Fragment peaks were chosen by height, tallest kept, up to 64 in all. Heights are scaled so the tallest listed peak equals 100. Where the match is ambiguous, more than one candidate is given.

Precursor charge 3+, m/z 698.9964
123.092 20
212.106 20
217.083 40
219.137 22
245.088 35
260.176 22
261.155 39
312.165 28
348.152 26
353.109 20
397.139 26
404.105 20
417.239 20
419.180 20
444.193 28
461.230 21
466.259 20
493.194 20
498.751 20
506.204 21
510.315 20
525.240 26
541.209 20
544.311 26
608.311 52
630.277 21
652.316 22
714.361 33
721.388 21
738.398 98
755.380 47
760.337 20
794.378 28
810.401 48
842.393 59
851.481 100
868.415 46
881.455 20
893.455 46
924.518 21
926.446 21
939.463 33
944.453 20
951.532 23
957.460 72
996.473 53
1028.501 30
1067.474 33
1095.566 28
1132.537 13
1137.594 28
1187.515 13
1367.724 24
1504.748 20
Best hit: GASLHSVSAADAADSFSM[Oxidation]LNK
Match probability: 90%
Other candidates: none in contention
Mods: oxidation on M18 | Chemical formula: C87H139N25O33S | Calculated monoisotopic mass: 2093.9688 Da | Mass error: -0.7 ppm | Matched intensity: 21% | Bond coverage: 7 of 20 | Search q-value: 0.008 | Observed mass: 2093.967 Da | Residues whose order the peaks leave open: G1-A9, A12-D14, S17-L19, N20-K21
Explained peaks: 842.393 y(7), 996.473 b(11), 608.311 y(5), 810.401 b(9), 755.380 y(6), 261.155 y(2), 544.311 y(5)-CH4SO, 881.455 b(10)

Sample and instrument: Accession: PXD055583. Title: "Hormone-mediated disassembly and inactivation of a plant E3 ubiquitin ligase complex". Species sampled: Arabidopsis thaliana. Samples loaded on concentrator gel, in-gel trypsin digestion (Bruker Proteineer); nanoLC on BEH C18 column, 150 min gradient; TripleTOF 5600, positive ESI, information-dependent acquisition. Enzyme: trypsin. Which instrument? TripleTOF 5600.